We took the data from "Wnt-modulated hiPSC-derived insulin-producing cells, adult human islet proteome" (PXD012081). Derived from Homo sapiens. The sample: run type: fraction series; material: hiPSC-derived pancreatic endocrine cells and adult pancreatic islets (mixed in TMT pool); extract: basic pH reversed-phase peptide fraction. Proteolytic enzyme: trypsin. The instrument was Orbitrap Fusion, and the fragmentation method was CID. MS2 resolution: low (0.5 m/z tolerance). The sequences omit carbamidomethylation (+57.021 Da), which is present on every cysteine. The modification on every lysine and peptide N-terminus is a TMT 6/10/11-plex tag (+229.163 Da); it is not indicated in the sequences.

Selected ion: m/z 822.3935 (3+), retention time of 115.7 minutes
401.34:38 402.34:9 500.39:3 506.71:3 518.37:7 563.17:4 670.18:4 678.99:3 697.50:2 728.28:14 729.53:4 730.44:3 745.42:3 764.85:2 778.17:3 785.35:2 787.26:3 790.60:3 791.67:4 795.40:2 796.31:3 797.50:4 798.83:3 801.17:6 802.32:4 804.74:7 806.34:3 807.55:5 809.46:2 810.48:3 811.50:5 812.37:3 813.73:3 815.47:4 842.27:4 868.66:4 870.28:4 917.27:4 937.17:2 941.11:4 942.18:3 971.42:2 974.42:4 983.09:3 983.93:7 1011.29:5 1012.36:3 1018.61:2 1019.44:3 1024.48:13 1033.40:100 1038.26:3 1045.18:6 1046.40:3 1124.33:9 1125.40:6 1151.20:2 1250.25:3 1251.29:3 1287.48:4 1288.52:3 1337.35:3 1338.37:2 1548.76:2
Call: SGGSPLSPVIYDSDMDDVPER
Assignment confidence: confident
Mods: only the fixed ones; Elemental formula: C102[13C]4H166N25[15N]O39S; Matched intensity: 52%; Bonds covered: 6 of 20; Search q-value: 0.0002; Source protein: Seizure 6-like protein 2 (SEZ6L2, Q6UXD5); Position in protein: 408-428; Protein's organism: Homo sapiens; Neutral mass: 2464.159 Da
Fragment annotation: 1033.40 (b18++), 401.34 (y3), 728.28 (b6), 1024.48 (b18-H2O++ or b18-NH3++), 402.34 (y3 iso1), 1124.33 (b10), 1125.40 (b10 iso1), 815.47 (b7), 1287.48 (b11), 1288.52 (b11 iso1), 745.42 (b13++)